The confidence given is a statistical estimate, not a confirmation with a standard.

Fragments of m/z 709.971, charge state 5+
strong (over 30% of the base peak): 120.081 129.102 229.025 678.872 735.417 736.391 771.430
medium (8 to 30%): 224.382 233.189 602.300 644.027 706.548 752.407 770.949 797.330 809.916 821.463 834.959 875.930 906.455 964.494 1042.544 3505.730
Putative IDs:
- KVSNTLESRLDLIAQQMM(+15.99)PEVRGALFGANANR, 50%
- KVSNTLESRLDLIAQQM(+15.99)MPEVRGALFGANANR, 5%
Precursor neutral mass: 3544.819 Da
Marked peaks under the best match:
602.30 y6
736.39 y14^2+
809.92 y15^2+
678.87 b12^2+
735.42 b13^2+
770.95 b14^2+
834.96 b15^2+
120.08 imm. F

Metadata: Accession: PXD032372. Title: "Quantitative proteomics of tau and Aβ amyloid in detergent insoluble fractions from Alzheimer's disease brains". Biological source: Homo sapiens. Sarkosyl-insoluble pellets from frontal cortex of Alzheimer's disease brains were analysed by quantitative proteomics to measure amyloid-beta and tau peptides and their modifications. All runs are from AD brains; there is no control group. The sample: material: frontal cortex; clinical group: Alzheimer's disease. The peptides come from proteins digested with Lys-N. Instrument used: Orbitrap Eclipse. Fragmentation used: HCD.